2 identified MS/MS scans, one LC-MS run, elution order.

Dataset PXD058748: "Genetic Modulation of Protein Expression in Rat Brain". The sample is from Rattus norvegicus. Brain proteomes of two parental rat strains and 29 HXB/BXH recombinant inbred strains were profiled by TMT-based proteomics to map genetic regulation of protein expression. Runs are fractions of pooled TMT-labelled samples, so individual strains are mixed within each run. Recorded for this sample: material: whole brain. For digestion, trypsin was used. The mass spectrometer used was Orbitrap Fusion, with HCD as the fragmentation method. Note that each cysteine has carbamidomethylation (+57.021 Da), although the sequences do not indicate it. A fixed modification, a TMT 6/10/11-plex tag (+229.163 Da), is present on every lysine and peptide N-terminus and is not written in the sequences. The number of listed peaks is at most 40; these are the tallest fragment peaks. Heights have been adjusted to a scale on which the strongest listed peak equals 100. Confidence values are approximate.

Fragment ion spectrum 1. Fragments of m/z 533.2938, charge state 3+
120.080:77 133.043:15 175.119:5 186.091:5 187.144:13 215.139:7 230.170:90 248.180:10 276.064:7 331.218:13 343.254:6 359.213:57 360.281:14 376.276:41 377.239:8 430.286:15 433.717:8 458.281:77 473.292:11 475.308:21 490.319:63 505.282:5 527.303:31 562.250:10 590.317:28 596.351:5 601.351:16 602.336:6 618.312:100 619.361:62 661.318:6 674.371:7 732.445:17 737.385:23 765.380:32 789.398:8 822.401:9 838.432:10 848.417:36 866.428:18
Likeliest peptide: EVCFTIENK (99%)
Labelled peaks: immonium F = 120.080, immonium C(cam) = 133.043, int. TI-CO = 187.144, int. TI = 215.139, whole tag = 230.170, a1 = 331.218, b1 = 359.213, y1 = 376.276, a2 = 430.286, b2 = 458.281, y2-NH3 = 473.292, y2 = 490.319, a3 = 590.317, y3-H2O = 601.351, y3-NH3 = 602.336, b3 = 618.312, y3 = 619.361, y4 = 732.445, a4 = 737.385, b4 = 765.380, a5 = 838.432, b5-H2O = 848.417, b5 = 866.428

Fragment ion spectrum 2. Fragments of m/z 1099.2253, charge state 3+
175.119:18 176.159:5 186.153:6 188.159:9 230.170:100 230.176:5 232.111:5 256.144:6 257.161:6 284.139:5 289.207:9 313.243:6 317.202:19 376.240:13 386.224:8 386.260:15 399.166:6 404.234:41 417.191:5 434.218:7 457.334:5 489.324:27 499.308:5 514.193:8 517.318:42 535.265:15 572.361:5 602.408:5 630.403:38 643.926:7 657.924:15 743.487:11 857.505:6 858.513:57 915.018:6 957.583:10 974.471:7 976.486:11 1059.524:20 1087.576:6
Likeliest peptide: SSILLDVKPWDDETDM(ox)AQLETCVR (99%)
Labelled peaks: y1 = 175.119, whole tag = 230.170, int. PW-CO = 256.144, y2-NH3 = 257.161, int. PW = 284.139, a1 = 289.207, b1 = 317.202, a2 = 376.240, b2-H2O = 386.224, int. PWD = 399.166, b2 = 404.234, y3-NH3 = 417.191, y3 = 434.218, int. VK = 457.334, a3 = 489.324, b3-H2O = 499.308, int. PWDD = 514.193, b3 = 517.318, y4 = 535.265, int. DVK = 572.361, a4 = 602.408, b4 = 630.403, b8^2 = 657.924, b5 = 743.487, b6 = 858.513, b7 = 957.583, y8 = 976.486, y9-CH4SO = 1059.524